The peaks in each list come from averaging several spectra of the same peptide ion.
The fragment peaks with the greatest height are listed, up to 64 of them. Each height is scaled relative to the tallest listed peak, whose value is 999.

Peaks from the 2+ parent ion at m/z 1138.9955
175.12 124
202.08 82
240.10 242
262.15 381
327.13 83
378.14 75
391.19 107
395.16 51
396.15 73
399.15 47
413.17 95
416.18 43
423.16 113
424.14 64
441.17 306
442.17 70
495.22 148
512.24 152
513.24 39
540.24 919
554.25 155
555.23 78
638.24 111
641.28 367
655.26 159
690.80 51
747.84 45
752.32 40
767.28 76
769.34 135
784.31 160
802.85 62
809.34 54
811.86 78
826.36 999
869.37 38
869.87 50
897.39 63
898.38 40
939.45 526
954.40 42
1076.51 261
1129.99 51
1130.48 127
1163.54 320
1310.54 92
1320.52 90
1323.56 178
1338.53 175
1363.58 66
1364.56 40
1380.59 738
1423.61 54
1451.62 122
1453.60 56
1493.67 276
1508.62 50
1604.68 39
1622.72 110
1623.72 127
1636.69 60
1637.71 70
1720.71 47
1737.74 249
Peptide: Q[-17.0265]QSNVDELGC[+57.0215]SHLGQSYESR - 99%
Mods: cyclisation to pyroglutamate on Q1 and carbamidomethylation on C10
Formula: C92H141N29O37S
Bond coverage: 18 of 19
Species: Mus musculus
Annotated peaks: {"175.12": "y1", "202.08": "internal SN", "240.10": "b2", "262.15": "y2", "327.13": "b3", "391.19": "y3", "413.17": "a4", "416.18": "internal SNVD", "423.16": "b4-H2O", "424.14": "b4-NH3", "441.17": "b4", "442.17": "b4 13C", "512.24": "a5", "513.24": "a5 13C", "540.24": "b5", "554.25": "y4", "638.24": "b6-NH3", "641.28": "y5", "655.26": "b6", "690.80": "y12^2", "752.32": "y6-NH3", "767.28": "b7-NH3", "769.34": "y6", "784.31": "b7", "802.85": "y14-H2O^2", "809.34": "y7-NH3", "811.86": "y14^2", "826.36": "y7", "869.37": "y15^2", "869.87": "y15^2 13C", "897.39": "b8", "898.38": "b8 13C", "939.45": "y8", "1076.51": "y9", "1129.99": "p-H2O^2", "1130.48": "p-NH3^2", "1163.54": "y10", "1310.54": "a12", "1320.52": "b12-H2O", "1323.56": "y11", "1338.53": "b12", "1380.59": "y12", "1423.61": "a13", "1451.62": "b13", "1493.67": "y13", "1508.62": "b14", "1622.72": "y14", "1623.72": "y14 13C", "1636.69": "b15", "1637.71": "b15 13C", "1720.71": "y15-NH3", "1737.74": "y15"}

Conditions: The sample material stems from Mus musculus. Which fragmentation method? HCD.